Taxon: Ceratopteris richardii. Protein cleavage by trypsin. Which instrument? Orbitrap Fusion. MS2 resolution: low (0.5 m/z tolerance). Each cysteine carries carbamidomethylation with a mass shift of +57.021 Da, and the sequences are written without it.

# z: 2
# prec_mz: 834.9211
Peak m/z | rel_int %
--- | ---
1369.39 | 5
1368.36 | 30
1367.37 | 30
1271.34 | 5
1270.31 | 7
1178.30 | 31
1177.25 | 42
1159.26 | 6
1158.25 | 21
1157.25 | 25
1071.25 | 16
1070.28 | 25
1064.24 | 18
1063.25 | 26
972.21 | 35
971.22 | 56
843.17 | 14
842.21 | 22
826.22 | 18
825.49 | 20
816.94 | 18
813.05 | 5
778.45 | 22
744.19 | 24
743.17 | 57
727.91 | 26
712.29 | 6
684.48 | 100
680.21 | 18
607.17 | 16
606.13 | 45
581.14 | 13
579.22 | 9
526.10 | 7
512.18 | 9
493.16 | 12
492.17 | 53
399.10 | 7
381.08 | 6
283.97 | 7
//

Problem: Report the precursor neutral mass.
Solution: The value is 1667.828 Da, the product of (m/z − 1.00728) and 2.

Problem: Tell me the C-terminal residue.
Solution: That is arginine (R).

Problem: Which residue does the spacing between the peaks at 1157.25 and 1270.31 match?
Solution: Gap: 113.06 | Match: leucine or isoleucine (L/I) | Residue mass: 113.08

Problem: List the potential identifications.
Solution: [+42.0106]-ATSPLSVEVHNPYGR
ID confidence: 0.99
Could also be: none in contention

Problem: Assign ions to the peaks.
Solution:
ion	m/z
b3-H2O	283.97
b4-H2O	381.08
b4	399.10
y4	492.17
y4 isotope	493.16
b5	512.18
y10 2+	579.22
b6-H2O	581.14
y5	606.13
y5 isotope	607.17
b7-H2O	680.21
y12 2+	684.48
y13 2+	727.91
y6	743.17
y6 isotope	744.19
y14 2+	778.45
p-H2O 2+	825.49
y7	842.21
y7 isotope	843.17
y8	971.22
y8 isotope	972.21
b10	1063.25
b10 isotope	1064.24
y9	1070.28
y9 isotope	1071.25
y10	1157.25
y10 isotope	1158.25
b11	1177.25
b11 isotope	1178.30
y11	1270.31
y11 isotope	1271.34
y12	1367.37
y12 isotope	1368.36

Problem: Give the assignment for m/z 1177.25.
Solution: m/z 1177.25 is labelled b11, which refers to the first 11 residues (ATSPLSVEVHN), charge 1+.

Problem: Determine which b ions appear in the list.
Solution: b4, b5, b10 and b11.

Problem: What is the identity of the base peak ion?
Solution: m/z 684.48 is identified as y12 2+, representing the last 12 residues (PLSVEVHNPYGR), charge 2+.